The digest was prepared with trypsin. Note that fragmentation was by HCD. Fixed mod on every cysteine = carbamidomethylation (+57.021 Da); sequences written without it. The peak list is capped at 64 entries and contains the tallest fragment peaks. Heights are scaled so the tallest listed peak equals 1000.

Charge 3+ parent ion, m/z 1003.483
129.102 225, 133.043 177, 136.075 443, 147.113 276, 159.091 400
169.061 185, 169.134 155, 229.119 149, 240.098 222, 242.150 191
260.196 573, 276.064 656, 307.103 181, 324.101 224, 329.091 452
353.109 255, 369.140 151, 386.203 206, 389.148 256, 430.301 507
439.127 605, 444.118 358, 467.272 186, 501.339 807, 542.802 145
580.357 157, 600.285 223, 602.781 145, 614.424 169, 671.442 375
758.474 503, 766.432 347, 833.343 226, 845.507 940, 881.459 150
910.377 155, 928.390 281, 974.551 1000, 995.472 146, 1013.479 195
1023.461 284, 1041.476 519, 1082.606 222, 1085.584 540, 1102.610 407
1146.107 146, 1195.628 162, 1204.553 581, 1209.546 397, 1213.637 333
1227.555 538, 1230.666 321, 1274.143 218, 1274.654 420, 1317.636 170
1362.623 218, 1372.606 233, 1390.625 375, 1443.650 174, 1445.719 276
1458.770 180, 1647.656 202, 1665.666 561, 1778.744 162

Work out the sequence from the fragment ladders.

The precursor, m/z 1003.483 with charge state 3+, has neutral mass 3007.427 Da.

y ions, from the C-terminus, starting at water plus a proton (19.018):
y1 147.113: +128.095 = K
y2 260.196: +113.083 = L/I
y4 430.301: +170.105 = a mass that would fit A + V, or G + L/I
y5 501.339: +71.038 = A
y6 614.424: +113.085 = L/I
y7 671.442: +57.018 = G
y8 758.474: +87.032 = S
y9 845.507: +87.033 = S
y10 974.551: +129.044 = E
y11 1102.610: +128.059 = Q
y12 1230.666: +128.056 = Q
y14 1458.770: +228.104 = a mass that would fit D + L/I, or E + V, or M + P, or N + N
The whole peptide (MH+) lies 1549.66 above the last y ion, matching residues left unassigned

The b ions, taken from the N-terminus, build up from a proton (1.007):
b ion 928.390: +927.383 = residues left unassigned
b ion 1041.476: +113.086 = L/I
b ion 1227.555: +186.079 = W
b ion 1390.625: +163.070 = Y
b ion 1665.666: +275.041 = a mass that would fit C(+57.02) + D
b ion 1778.744: +113.078 = L/I

Across the two ladders, b 1390.625 to the complement of y 1458.770: 160.05 = C(+57.02)
Across the two ladders, b 1665.666 to the complement of y 1458.770: 114.99 = D

These steps get as far as [927.383 Da]LWYCDLQQESSGLA[170.105 Da]LK, leaving the gaps open. L = Leu or Ile.

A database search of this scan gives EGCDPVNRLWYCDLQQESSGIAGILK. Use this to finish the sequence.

927.383 = EGC(+57.02)DPVNR (calculated 927.387)
170.105 = GI (calculated 170.106)
Its calculated mass is 3007.417 Da, and the precursor gives 3007.427.

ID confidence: 99%
Marked peaks:
974.551 → y10
845.507 → y9
501.339 → y5
276.064 → int. CD
439.127 → int. YCD
260.196 → y2
1665.666 → b13
1085.584 → y11-NH3
1227.555 → b10
1041.476 → b9
430.301 → y4
758.474 → y8
329.091 → b3-H2O
136.075 → imm Y
1274.654 → y22(2+) 13C
1102.610 → y11
159.091 → imm W
1209.546 → b10-H2O
671.442 → y7
1390.625 → b11
444.118 → b4-H2O
766.432 → int. PVNRLW
1213.637 → y12-NH3
1230.666 → y12
1023.461 → b9-H2O
928.390 → b8
147.113 → y1
389.148 → int. CDL
1372.606 → b11-H2O
833.343 → b13(2+)
129.102 → y1-H2O
324.101 → int. YC
1274.143 → y22(2+)
1362.623 → a11
1647.656 → b13-H2O
1013.479 → a9
242.150 → int. LQ
467.272 → int. PVNR
169.061 → b2-H2O
1458.770 → y14
133.043 → imm C(cam)
614.424 → y6
1778.744 → b14
580.357 → int. PVNRL
910.377 → b8-H2O
229.119 → int. DL
542.802 → y11-H2O(2+)